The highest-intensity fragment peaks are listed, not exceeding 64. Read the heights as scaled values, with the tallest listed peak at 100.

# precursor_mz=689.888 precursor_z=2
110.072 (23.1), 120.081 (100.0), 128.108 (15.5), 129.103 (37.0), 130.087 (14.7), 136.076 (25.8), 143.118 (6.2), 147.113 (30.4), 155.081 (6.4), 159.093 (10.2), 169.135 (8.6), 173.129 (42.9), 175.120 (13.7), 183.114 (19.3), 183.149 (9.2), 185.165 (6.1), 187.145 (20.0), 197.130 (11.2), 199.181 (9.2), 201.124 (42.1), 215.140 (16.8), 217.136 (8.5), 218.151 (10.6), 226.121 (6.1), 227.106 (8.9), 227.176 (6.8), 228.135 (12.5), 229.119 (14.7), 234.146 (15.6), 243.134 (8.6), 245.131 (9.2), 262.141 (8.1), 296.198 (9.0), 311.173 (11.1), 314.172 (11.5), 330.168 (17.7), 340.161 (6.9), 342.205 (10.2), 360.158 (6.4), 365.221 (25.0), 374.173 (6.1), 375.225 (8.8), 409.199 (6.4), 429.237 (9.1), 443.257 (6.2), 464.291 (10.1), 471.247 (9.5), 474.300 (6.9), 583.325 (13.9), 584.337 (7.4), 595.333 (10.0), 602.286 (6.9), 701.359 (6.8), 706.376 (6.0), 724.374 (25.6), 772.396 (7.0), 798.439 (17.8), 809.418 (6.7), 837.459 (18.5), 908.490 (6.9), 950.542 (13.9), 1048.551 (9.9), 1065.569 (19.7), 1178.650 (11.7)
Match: VTLDLLEMVFAK, tentative, 40% / VTLDLIEMVFAK, tentative, 40% / VTIDLLEMVFAK, doubtful, 15%
The I/L forms fit the peaks equally well.
Measured neutral mass: 1377.761 Da
Marked peaks, taking the likeliest candidate: 120.081 Imm-F | 129.103 y1-H2O | 130.087 y1-NH3 | 147.113 y1 | 173.129 a2 | 183.114 b2-H2O | 187.145 internal-TL-CO | 197.130 internal-TL-H2O | 199.181 internal-LL-CO | 201.124 b2 | 215.140 internal-TL | 218.151 y2 | 227.176 internal-LL | 229.119 internal-LD | 243.134 internal-LE | 296.198 b3-H2O | 330.168 internal-TLD | 342.205 internal-LDL | 360.158 internal-EMV | 365.221 y3 | 429.237 b4 | 464.291 y4 | 471.247 internal-DLLE | 595.333 y5 | 724.374 y6 | 837.459 y7 | 950.542 y8 | 1048.551 y9-NH3 | 1065.569 y9 | 1178.650 y10

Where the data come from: Digestion protease: trypsin. For these spectra the fragmentation method was HCD.